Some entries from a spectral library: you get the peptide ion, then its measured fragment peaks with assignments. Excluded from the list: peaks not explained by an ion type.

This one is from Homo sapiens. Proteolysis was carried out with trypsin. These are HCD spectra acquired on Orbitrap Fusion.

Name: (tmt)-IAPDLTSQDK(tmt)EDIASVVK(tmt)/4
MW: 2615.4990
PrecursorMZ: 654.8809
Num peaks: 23
159.112 13 int SV-CO
187.107 5 int SV
230.169 36 tag ion
315.258 7 a1
343.252 16 b1
376.274 63 y1
414.289 35 b2
475.342 100 y2
574.412 16 y3
602.332 11 int DK(tmt)E
626.368 78 b4
661.443 33 y4
717.359 16 int DK(tmt)ED
732.480 17 y5
739.452 38 b5
822.491 5 b6-H2O
828.959 5 b11^2+
840.500 14 b6
886.475 46 b12^2+
889.009 6 y12^2+
943.017 6 b13^2+
978.539 5 b14^2+
1013.046 11 b15-H2O^2+
Match confidence: 0.99

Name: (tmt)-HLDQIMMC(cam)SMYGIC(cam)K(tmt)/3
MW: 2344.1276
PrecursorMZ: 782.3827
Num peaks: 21
133.043 21 immonium C(cam)
136.075 37 immonium Y
230.170 91 tag ion
298.173 10 b3^2+
362.202 100 b4^2+
367.229 15 b1
376.275 76 y1
418.744 90 b5^2+
480.313 9 b2
484.265 35 b6^2+
536.305 93 y2
595.339 43 b3
649.391 22 y3
706.410 80 y4
723.398 77 b4
836.481 67 b5
869.473 38 y5
967.522 47 b6
1000.511 9 y6
1087.543 11 y7
1098.566 19 b7
Match confidence: 0.99

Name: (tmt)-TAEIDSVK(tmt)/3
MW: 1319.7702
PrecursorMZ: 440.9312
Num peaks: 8
230.170 100 tag ion
376.275 99 y1
402.252 21 b2
475.342 12 y2
503.299 15 a3
531.297 51 b3
562.372 12 y3
759.408 16 b5
Match confidence: 0.98

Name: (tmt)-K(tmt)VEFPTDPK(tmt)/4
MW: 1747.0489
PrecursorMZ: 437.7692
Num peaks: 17
120.080 24 immonium F
230.169 26 tag ion
237.167 39 y2^2+
294.215 4 b1^2+
343.751 8 b2^2+
376.275 56 y1
408.272 100 b3^2+
472.801 3 b4-H2O^2+
473.327 63 y2
481.806 48 b4^2+
530.330 3 b5^2+
571.851 11 b6-H2O^2+
580.855 3 b6^2+
588.353 3 y3
629.363 3 b7-H2O^2+
638.371 7 b7^2+
815.535 5 b3
Match confidence: 0.99

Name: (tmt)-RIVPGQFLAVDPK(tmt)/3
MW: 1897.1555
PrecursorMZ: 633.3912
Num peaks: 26
120.080 32 immonium F
230.170 23 tag ion
233.165 3 int FL-CO
237.168 7 y2^2+
261.158 3 int FL
283.139 3 int PGQ
376.275 23 y1
376.752 4 b5^2+
440.781 28 b6^2+
473.327 100 y2
505.316 3 b7-H2O^2+
514.315 28 b7^2+
570.858 17 b8^2+
581.396 7 b3-NH3
588.355 9 y3
606.377 10 b9^2+
687.424 4 y4
713.426 4 b11^2+
752.503 4 b5
758.458 6 y5
852.563 6 a6
863.528 5 b6-NH3
880.556 17 b6
999.629 11 a7
1027.620 9 b7
1425.846 3 b11
Match confidence: 0.99